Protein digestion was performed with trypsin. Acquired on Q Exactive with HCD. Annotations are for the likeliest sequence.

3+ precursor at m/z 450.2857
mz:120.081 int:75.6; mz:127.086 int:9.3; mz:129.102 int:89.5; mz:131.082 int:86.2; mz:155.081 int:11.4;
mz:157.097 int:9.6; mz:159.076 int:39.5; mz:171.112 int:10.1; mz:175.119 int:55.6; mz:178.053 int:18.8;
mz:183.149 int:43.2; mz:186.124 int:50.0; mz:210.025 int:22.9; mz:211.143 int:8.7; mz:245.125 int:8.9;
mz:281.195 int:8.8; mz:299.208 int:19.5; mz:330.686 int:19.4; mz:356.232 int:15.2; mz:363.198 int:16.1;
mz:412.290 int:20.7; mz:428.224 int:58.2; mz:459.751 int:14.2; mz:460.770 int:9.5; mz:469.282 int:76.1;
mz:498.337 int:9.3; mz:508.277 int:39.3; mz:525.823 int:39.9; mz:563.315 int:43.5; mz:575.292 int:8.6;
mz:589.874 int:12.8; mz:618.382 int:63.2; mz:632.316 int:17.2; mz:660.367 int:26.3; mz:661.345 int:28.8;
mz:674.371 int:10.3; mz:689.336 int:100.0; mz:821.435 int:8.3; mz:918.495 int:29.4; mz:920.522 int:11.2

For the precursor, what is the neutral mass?
A neutral mass of 1347.835 Da follows from (m/z − 1.00728) × 3.

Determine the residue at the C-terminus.
Arginine (R).

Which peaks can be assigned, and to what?
175.12	y1 +R
498.34	y4 +PLL
356.23	y6²⁺ +GR
469.28	y8²⁺ +PE
525.82	y9²⁺ +L
589.87	y10²⁺ +K
618.38	y11²⁺ +G
171.11	b2 +IG
299.21	b3 +K
412.29	b4 +L
920.52	y8-NH3
460.77	y8-NH3²⁺
281.20	b3-H2O

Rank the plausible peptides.
IGKLPEGRPLLR
Conf.: firm
Probably mixed in: RVGDFGGPISTSR, 3+, precursor 450.24. Ions: y3 363.20, b4 428.22, y5 563.32, b5 575.29, b6 632.32, y6 660.37, b7 689.34